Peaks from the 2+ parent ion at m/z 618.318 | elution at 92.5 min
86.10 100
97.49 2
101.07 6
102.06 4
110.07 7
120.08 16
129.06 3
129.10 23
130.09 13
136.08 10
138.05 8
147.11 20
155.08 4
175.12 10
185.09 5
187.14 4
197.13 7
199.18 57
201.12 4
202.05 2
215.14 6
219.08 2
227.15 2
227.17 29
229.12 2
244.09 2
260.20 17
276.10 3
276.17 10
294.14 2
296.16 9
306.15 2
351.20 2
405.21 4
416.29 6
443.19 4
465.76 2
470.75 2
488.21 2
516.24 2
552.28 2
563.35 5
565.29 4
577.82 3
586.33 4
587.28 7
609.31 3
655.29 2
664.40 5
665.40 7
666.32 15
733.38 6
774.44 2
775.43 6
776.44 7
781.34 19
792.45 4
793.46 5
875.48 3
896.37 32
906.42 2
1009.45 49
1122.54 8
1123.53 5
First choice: ILLDDNFETR
Confidence in the match: secure, 99%
Modifications: none
Chemical formula: C54H86N14O19
Calculated mass: 1234.6194 Da
Cleavages seen: 9 of 9
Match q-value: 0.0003
Protein's organism: Mus musculus
Order not fixed by the main ion series: none
Peak identities:
m/z 86.10: L/I immonium
m/z 102.06: E immonium
m/z 120.08: F immonium
m/z 175.12: y1
m/z 199.18: a2
m/z 201.12: internal LD-CO
m/z 227.17: b2
m/z 229.12: internal LD
m/z 276.17: y2
m/z 405.21: y3
m/z 552.28: y4
m/z 609.31: precursor-H2O^2+
m/z 666.32: y5
m/z 781.34: y6
m/z 896.37: y7
m/z 1009.45: y8
m/z 1122.54: y9

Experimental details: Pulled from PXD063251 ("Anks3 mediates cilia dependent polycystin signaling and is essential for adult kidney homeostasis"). Sampled organism(s): Mus musculus. Conditions of this sample: strain: Pkd1 flox/flox; Pax8rtTA; TetOCre; material: primary kidney cell culture; extract: anti-Anks3 immunoprecipitate, 75 kDa gel band. Protein cleavage by trypsin. Note that the instrument was Q Exactive Plus.